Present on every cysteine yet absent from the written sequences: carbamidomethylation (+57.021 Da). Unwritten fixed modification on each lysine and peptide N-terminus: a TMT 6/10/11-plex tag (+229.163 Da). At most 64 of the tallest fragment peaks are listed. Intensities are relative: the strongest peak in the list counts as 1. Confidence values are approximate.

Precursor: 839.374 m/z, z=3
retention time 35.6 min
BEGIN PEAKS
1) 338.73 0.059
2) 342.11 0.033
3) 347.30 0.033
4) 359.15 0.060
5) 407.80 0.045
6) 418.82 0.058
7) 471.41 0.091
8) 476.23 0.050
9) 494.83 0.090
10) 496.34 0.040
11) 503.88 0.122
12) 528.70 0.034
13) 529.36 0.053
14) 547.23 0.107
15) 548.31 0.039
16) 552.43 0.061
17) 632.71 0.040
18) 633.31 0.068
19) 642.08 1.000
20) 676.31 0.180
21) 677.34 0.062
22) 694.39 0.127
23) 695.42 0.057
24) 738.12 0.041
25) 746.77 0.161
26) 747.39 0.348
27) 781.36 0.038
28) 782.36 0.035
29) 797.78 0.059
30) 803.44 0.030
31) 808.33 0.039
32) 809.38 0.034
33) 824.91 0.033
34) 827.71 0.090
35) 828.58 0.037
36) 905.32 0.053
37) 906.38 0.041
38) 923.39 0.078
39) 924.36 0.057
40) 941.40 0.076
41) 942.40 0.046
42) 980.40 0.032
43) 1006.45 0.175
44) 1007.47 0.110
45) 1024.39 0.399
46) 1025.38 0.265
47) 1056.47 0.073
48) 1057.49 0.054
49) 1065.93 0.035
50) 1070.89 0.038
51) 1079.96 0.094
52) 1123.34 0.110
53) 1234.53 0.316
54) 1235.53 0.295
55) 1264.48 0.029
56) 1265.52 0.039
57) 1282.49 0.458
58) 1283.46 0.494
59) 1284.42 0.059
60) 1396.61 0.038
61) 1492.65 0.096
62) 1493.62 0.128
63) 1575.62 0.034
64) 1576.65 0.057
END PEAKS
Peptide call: DMAECSTPLPEDCSPTHSPR [0.99]
Formula: C99[13C]4H163N28[15N]O38S3
Monoisotopic mass: 2515.0980 Da
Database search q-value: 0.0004
Protein: A-kinase anchor protein 13 (AKAP13, Q12802)
Residues: 2385-2404
Taxon: Homo sapiens
Measured neutral mass: 2515.100 Da
Residues the ladder does not order: D1-M2, C5-T7, P8-L9, P10-E11, P15-T16, P19-R20
Peak assignments: 359.15 = y3, 496.34 = y4, 694.39 = y6, 781.36 = y7, 941.40 = y8, 471.41 = y8 2+, 1056.47 = y9, 528.70 = y9 2+, 1282.49 = y11, 642.08 = y11 2+, 1492.65 = y13, 746.77 = y13 2+, 476.23 = b2, 547.23 = b3, 676.31 = b4, 1024.39 = b7, 1234.53 = b9, 1575.62 = b12, 1123.34 = b18 2+, 342.11 = y3-NH3, 1264.48 = y11-H2O, 1265.52 = y11-NH3, 632.71 = y11-H2O 2+, 1576.65 = y14-NH3, 905.32 = b6-H2O, 1006.45 = b7-H2O, 808.33 = a5, 548.31 = b3 iso1, 695.42 = y6 iso1, 942.40 = y8 iso1, 1007.47 = b7-H2O iso1, 1025.38 = b7 iso1, 1057.49 = y9 iso1, 1235.53 = b9 iso1

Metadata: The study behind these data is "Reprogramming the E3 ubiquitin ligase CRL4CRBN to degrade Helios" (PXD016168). Sampled organism(s): Homo sapiens. Sample details: run type: fraction series; strain: Jurkat; material: cells; health: T-cell acute lymphoblastic leukemia cell line; time: 4 hours; tmt channels: vehicle (DMSO) x3, ALV1 1 µM, ALV2 1 µM; fraction: 2. The peptides result from digestion with trypsin. Acquired on Orbitrap Fusion Lumos with CID. The fragment scans are low resolution (about ±0.5 m/z).